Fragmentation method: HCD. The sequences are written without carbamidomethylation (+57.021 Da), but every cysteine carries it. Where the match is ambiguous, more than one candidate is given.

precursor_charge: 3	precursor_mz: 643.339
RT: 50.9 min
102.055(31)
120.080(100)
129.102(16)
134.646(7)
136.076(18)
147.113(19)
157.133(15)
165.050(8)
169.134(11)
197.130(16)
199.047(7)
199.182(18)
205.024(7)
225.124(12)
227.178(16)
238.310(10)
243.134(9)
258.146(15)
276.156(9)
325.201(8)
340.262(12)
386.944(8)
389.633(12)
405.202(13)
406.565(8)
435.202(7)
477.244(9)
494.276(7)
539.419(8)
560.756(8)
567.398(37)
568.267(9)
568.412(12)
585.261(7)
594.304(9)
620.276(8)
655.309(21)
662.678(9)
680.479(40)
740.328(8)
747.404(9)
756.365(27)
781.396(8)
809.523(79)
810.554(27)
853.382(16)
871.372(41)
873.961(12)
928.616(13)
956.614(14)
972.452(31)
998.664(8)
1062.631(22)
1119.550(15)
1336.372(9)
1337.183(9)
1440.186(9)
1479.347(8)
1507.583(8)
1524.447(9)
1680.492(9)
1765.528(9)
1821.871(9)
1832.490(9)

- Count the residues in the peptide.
  Number of residues: 16.

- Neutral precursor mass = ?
  It comes to 1926.995 Da, via (m/z − 1.00728) × 3.

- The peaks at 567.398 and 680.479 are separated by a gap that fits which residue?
  The interval measures 113.081 and matches leucine or isoleucine (L/I), residue mass 113.084.

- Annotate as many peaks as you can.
  147.11 y1 +K, 276.16 y2 +E, 405.20 y3 +E, 568.27 y4 +Y, 871.37 y7 +DTS, 567.40 b5, 680.48 b6 +L, 809.52 b7 +E, 129.10 y1-H2O, 258.15 y2-H2O, 157.13 a2, 340.26 internal-LLL, 102.06 Imm-E, 120.08 Imm-F, 136.08 Imm-Y

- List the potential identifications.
  1) AIRLLLEFTDTSYEEK: 99%

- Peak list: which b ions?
  b5, b6 and b7.

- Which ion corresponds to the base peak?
  m/z 120.080 is due to Imm-F, that is, the immonium ion of phenylalanine.

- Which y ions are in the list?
  y1, y2, y3, y4 and y7.

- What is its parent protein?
  Glutathione S-transferase Mu 3 (GSTM3, P21266), residues 20 to 35.